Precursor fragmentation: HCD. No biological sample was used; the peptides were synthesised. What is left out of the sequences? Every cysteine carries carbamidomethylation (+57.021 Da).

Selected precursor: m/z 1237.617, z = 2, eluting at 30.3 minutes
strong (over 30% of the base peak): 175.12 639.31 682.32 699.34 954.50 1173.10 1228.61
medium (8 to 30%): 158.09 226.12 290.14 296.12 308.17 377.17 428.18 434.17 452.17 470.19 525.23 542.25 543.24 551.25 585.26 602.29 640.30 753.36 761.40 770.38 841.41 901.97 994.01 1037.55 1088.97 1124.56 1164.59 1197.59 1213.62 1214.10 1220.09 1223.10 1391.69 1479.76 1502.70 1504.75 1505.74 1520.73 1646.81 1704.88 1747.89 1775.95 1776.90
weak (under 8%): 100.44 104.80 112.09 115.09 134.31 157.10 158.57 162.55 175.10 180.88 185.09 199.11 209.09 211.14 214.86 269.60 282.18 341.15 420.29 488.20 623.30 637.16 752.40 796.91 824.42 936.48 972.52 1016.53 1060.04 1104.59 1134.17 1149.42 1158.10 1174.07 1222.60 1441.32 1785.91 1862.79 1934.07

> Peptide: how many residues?
It contains 24 residues.

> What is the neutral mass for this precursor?
2473.219 Da. Working: subtract the proton mass 1.00728 from the m/z, then multiply by 2.

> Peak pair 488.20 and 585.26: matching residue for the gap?
Spacing 97.06 -> proline (P), residue mass 97.05.

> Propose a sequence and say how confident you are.
EPSSSPSPLAPARQDLAAPPQSDR
Assignment confidence: very strong, 99%

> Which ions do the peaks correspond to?
imm. R-NH3 112.09, y(1)-NH3 158.09, y(1) 175.12, a(2) 199.11, b(2)-H2O 209.09, int PQ 226.12, int PLA 282.18, y(2) 290.14, b(3)-H2O 296.12, y(3) 377.17, int PQSD 428.18, b(5)-H2O 470.19, b(5) 488.20, int PPQSD 525.23, int PSSSPS 543.24, b(6) 585.26, y(5) 602.29, y(6)-NH3 682.32, y(6) 699.34, y(14)-H2O 2+ 752.40, y(7)-NH3 753.36, y(14) 2+ 761.40, y(7) 770.38, y(15) 2+ 796.91, y(8) 841.41, y(17) 2+ 901.97, y(9)-H2O 936.48, y(9) 954.50, y(19) 2+ 994.01, y(20) 2+ 1037.55, y(22) 2+ 1124.56, y(23)-NH3 2+ 1164.59, y(23) 2+ 1173.10, y(11) 1197.59, parent-H2O 2+ 1228.61, b(15)-H2O 1502.70, y(14)-NH3 1504.75, b(15) 1520.73, b(17) 1704.88, y(17)-NH3 1785.91

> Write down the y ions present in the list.
y1, y2, y3, y5, y6, y7, y8, y9, y11, y14, y15, y17, y19, y20, y22 and y23.

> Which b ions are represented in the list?
b5, b6, b15 and b17.

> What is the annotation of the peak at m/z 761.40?
At m/z 761.40: y(14) 2+, corresponding to the last 14 residues (PARQDLAAPPQSDR), charge 2+.